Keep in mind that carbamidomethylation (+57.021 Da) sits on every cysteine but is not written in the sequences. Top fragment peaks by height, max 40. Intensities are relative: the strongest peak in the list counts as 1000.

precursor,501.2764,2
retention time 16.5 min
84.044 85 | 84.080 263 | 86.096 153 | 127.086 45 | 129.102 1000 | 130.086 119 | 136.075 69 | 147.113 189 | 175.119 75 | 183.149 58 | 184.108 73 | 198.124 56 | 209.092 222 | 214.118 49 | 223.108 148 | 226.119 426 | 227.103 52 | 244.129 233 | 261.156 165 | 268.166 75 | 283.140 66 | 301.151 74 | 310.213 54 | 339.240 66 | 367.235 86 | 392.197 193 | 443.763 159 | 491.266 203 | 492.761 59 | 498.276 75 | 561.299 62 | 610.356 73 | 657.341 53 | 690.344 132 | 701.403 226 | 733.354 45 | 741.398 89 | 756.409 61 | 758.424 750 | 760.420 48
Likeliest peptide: DKGPIVMNK
Est. probability: 0.99
Other contenders: none found
Intensity explained: 77%; From protein: Armadillo-like repeats domain-containing protein (KIW84_063209, A0A9D4W7Y8); Protein positions: 239-247; Precursor neutral mass: 1000.538 Da; Stretches of unproven order: P4-I5
Assignments: 147.113 -> y1+; 261.156 -> y2+; 392.197 -> y3+; 491.266 -> y4+; 701.403 -> y6+; 758.424 -> y7+; 443.763 -> y8++; 244.129 -> b2+; 301.151 -> b3+; 610.356 -> b6+; 741.398 -> b7+; 129.102 -> y1-H2O+; 130.086 -> y1-NH3+; 226.119 -> b2-H2O+; 227.103 -> b2-NH3+; 283.140 -> b3-H2O+; 492.761 -> precursor-NH3++; 268.166 -> internal GPI; 310.213 -> internal PIV; 367.235 -> internal GPIV; 84.080 -> imm K-NH3; 86.096 -> imm L/I

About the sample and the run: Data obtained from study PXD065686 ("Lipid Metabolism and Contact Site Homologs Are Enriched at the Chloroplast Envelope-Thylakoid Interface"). The sample derives from Lathyrus oleraceus. The sample: material: chloroplast membrane fraction; extract: sucrose gradient membrane fraction, in-gel tryptic digest. The digest was prepared with trypsin. Data acquired on Orbitrap Eclipse.